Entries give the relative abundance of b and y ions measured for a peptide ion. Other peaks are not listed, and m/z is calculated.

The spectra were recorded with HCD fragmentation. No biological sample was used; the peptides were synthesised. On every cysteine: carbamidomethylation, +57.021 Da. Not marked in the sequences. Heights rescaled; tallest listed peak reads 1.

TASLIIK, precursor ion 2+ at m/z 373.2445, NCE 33
mz:147.113 | i:0.99 | label:y1+
mz:173.092 | i:0.03 | label:b2+
mz:260.197 | i:1.00 | label:y2+
mz:373.281 | i:0.72 | label:y3+
mz:486.365 | i:0.58 | label:y4+

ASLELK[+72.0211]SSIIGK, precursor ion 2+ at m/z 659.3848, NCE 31
mz:147.113 | i:0.28 | label:y1+
mz:159.076 | i:0.26 | label:b2+
mz:204.134 | i:1.00 | label:y2+
mz:272.160 | i:0.49 | label:b3+
mz:317.218 | i:0.42 | label:y3+
mz:401.203 | i:0.49 | label:b4+
mz:402.745 | i:0.06 | label:y7++
mz:430.302 | i:0.11 | label:y4+
mz:459.287 | i:0.15 | label:y8++
mz:514.287 | i:0.07 | label:b5+
mz:517.334 | i:0.25 | label:y5+
mz:523.808 | i:0.01 | label:y9++
mz:580.350 | i:0.09 | label:y10++
mz:604.366 | i:0.73 | label:y6+
mz:714.403 | i:0.08 | label:b6+
mz:801.435 | i:0.05 | label:b7+
mz:804.483 | i:0.73 | label:y7+
mz:917.567 | i:0.61 | label:y8+
mz:1001.551 | i:0.01 | label:b9+
mz:1046.609 | i:0.19 | label:y9+
mz:1159.693 | i:0.01 | label:y10+
mz:1171.657 | i:0.01 | label:b11+

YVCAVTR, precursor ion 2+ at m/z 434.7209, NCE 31
mz:175.119 | i:0.07 | label:y1+
mz:263.139 | i:0.13 | label:b2+
mz:276.167 | i:0.05 | label:y2+
mz:303.655 | i:0.08 | label:y5++
mz:353.189 | i:0.02 | label:y6++
mz:375.235 | i:0.09 | label:y3+
mz:423.170 | i:0.03 | label:b3+
mz:446.272 | i:0.22 | label:y4+
mz:494.207 | i:0.01 | label:b4+
mz:606.303 | i:1.00 | label:y5+
mz:705.371 | i:0.16 | label:y6+

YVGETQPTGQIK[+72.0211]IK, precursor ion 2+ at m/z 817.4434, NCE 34
mz:147.113 | i:0.10 | label:y1+
mz:260.197 | i:0.06 | label:y2+
mz:263.139 | i:0.25 | label:b2+
mz:320.160 | i:0.13 | label:b3+
mz:449.203 | i:0.06 | label:b4+
mz:460.313 | i:0.22 | label:y3+
mz:478.792 | i:0.04 | label:y8++
mz:550.251 | i:0.02 | label:b5+
mz:573.397 | i:0.11 | label:y4+
mz:678.309 | i:0.03 | label:b6+
mz:701.456 | i:0.02 | label:y5+
mz:758.477 | i:0.12 | label:y6+
mz:859.525 | i:0.07 | label:y7+
mz:956.578 | i:1.00 | label:y8+
mz:1061.490 | i:0.01 | label:b10+
mz:1084.636 | i:0.04 | label:y9+
mz:1185.684 | i:0.14 | label:y10+
mz:1314.726 | i:0.02 | label:y11+
mz:1371.748 | i:0.14 | label:y12+

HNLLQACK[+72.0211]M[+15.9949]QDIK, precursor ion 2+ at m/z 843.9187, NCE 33
mz:147.113 | i:0.34 | label:y1+
mz:252.109 | i:1.00 | label:b2+
mz:260.197 | i:0.31 | label:y2+
mz:365.193 | i:0.50 | label:b3+
mz:478.277 | i:0.27 | label:b4+
mz:503.282 | i:0.07 | label:y4+
mz:606.336 | i:0.23 | label:b5+
mz:650.318 | i:0.10 | label:y5+
mz:677.373 | i:0.16 | label:b6+
mz:850.434 | i:0.05 | label:y6+

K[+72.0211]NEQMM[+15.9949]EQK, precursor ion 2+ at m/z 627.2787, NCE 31
mz:147.113 | i:1.00 | label:y1+
mz:275.171 | i:0.10 | label:y2+
mz:276.128 | i:0.01 | label:y4++
mz:315.166 | i:0.67 | label:b2+
mz:352.158 | i:0.06 | label:b5++
mz:404.214 | i:0.05 | label:y3+
mz:444.209 | i:0.12 | label:b3+
mz:527.221 | i:0.03 | label:y8++
mz:551.249 | i:0.03 | label:y4+
mz:572.267 | i:0.04 | label:b4+
mz:682.290 | i:0.10 | label:y5+
mz:703.308 | i:0.03 | label:b5+
mz:810.348 | i:0.08 | label:y6+
mz:850.343 | i:0.01 | label:b6+
mz:939.391 | i:0.13 | label:y7+
mz:979.386 | i:0.01 | label:b7+
mz:1053.434 | i:0.18 | label:y8+

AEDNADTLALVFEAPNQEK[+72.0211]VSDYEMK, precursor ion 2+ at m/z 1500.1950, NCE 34
mz:147.113 | i:0.09 | label:y1+
mz:201.087 | i:0.17 | label:b2+
mz:278.153 | i:0.44 | label:y2+
mz:316.114 | i:0.10 | label:b3+
mz:407.196 | i:0.19 | label:y3+
mz:430.157 | i:0.33 | label:b4+
mz:501.194 | i:0.38 | label:b5+
mz:570.259 | i:0.49 | label:y4+
mz:616.221 | i:0.15 | label:b6+
mz:685.286 | i:0.28 | label:y5+
mz:717.269 | i:0.18 | label:b7+
mz:772.318 | i:0.92 | label:y6+
mz:830.353 | i:0.32 | label:b8+
mz:871.387 | i:0.71 | label:y7+
mz:901.390 | i:0.44 | label:b9+
mz:1014.474 | i:0.18 | label:b10+
mz:1071.503 | i:0.46 | label:y8+
mz:1200.545 | i:0.23 | label:y9+
mz:1442.647 | i:0.12 | label:y11+
mz:1539.700 | i:1.00 | label:y12+
mz:1610.737 | i:0.40 | label:y13+
mz:1739.779 | i:0.10 | label:y14+
mz:1886.848 | i:0.31 | label:y15+
mz:1985.916 | i:0.11 | label:y16+

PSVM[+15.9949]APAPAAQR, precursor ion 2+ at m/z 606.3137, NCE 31
mz:175.119 | i:1.00 | label:y1+
mz:185.092 | i:0.59 | label:b2+
mz:284.160 | i:0.85 | label:b3+
mz:303.178 | i:0.09 | label:y2+
mz:374.215 | i:0.07 | label:y3+
mz:391.219 | i:0.10 | label:y8++
mz:431.196 | i:0.28 | label:b4+
mz:445.252 | i:0.17 | label:y4+
mz:502.233 | i:0.51 | label:b5+
mz:542.305 | i:0.28 | label:y5+
mz:599.286 | i:0.22 | label:b6+
mz:613.342 | i:0.13 | label:y6+
mz:710.394 | i:0.99 | label:y7+
mz:781.432 | i:0.25 | label:y8+
mz:928.467 | i:0.18 | label:y9+